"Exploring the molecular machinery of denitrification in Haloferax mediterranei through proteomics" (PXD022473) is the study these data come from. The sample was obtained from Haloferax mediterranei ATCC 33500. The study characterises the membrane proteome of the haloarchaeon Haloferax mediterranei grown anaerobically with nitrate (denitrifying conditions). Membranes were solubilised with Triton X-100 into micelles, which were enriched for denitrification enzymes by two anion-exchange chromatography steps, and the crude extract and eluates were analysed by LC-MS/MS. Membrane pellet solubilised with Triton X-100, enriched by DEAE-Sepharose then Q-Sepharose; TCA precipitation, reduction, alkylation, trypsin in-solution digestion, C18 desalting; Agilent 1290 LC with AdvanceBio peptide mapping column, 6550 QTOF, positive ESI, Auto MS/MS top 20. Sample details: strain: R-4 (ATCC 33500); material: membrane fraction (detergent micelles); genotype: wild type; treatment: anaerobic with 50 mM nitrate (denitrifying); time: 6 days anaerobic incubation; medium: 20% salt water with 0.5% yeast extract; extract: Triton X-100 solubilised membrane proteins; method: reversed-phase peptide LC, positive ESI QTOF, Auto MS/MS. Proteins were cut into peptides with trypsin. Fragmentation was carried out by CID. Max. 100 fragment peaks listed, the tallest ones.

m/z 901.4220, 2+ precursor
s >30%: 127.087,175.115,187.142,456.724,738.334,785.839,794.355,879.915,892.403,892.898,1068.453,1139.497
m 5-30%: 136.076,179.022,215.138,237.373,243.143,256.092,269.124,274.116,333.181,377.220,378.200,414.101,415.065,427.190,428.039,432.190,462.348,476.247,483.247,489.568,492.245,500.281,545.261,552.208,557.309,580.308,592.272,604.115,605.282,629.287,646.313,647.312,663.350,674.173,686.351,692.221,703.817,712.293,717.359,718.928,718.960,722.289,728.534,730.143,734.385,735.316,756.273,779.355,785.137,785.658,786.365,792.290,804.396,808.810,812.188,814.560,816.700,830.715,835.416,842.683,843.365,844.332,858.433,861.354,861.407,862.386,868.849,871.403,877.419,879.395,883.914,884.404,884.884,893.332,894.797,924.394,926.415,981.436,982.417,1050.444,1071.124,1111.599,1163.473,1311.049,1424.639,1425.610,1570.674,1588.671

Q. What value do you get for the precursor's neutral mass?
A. M = (m/z − 1.00728) × 2 = 1800.829 Da.

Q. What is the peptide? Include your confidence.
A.
1) TLYNK[Carbamyl]ASGGEFDSVDR | 0.90

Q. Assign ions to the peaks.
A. {"Imm-Y": 136.076, "a2": 187.142, "b2": 215.138, "b3": 378.200, "y4": 476.247, "b4": 492.245, "b5-NH3": 646.313, "b5": 663.350, "y13-H2O^2": 703.817, "b6-NH3": 717.359, "b6": 734.385, "y6": 738.334, "y14-NH3^2": 785.839, "y14^2": 794.355, "b7-NH3": 804.396, "b8-NH3": 861.407, "precursor-H2O^2": 892.403, "precursor-NH3^2": 892.898, "y8": 924.394, "y9": 981.436, "y10-H2O": 1050.444, "y10": 1068.453, "y11": 1139.497, "y13": 1424.639, "y14-NH3": 1570.674}

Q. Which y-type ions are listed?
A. y4, y6, y8, y9, y10, y11, y13 and y14.

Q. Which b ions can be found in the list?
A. b2, b3, b4, b5 and b6.